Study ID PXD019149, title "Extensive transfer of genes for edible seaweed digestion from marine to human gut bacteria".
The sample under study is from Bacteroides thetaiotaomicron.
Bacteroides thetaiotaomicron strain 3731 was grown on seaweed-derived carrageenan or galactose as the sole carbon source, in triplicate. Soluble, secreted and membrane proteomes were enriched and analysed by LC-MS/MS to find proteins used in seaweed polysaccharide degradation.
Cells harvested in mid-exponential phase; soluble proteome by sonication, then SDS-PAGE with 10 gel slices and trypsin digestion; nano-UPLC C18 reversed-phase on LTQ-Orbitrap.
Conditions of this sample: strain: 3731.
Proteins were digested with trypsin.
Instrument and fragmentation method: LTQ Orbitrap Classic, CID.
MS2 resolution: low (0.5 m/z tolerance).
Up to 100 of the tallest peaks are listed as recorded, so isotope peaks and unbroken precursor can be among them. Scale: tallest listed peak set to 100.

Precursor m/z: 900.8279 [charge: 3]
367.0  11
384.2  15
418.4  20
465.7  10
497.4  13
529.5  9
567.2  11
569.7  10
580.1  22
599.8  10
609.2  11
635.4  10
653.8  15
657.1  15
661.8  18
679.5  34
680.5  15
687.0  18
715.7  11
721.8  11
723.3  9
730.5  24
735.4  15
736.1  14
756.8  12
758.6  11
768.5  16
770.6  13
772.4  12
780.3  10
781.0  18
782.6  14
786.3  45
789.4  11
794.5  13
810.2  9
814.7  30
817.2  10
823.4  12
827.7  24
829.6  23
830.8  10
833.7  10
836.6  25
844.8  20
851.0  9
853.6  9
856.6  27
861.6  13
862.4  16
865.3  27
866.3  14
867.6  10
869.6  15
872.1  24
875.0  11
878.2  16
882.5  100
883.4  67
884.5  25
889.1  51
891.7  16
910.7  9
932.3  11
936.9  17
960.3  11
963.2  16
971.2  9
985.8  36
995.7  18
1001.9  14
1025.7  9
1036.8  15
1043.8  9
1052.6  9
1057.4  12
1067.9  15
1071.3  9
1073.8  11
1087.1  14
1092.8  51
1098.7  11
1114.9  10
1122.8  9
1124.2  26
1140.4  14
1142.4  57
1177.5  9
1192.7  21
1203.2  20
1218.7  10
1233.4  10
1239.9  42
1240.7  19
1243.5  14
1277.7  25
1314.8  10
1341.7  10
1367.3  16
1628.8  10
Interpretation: EAPQGPAPIPGNIMAAITAAVNVVTLGK
Estimated confidence: 90%
Calculated monoisotopic mass: 2699.4680 Da | Error: -2.3 ppm | Bond coverage: 12 of 27 | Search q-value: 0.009 | Protein's organism: Bacteroides thetaiotaomicron | Precursor neutral mass: 2699.462 Da | Order taken from the database: E1-A7, P8-I9, G11-N12, I13-A15, T18-A20, N22-V23, L26-K28
Peaks accounted for:
mz,ion
418.4,y4
730.5,y7 +NVV
829.6,y8 +V
786.3,y16(2+)
872.1,y18(2+) +GN
1025.7,y21(2+) +PIP
861.6,b9
723.3,b15(2+)
758.6,b16(2+) +A
1628.8,b17 +I
814.7,b17(2+)
936.9,b20(2+) +TAA
985.8,b21(2+) +V
1092.8,b23(2+) +NV
1142.4,b24(2+) +V
1192.7,b25(2+) +T
882.5,y9-H2O
830.8,y8 13C
883.4,y9-H2O 13C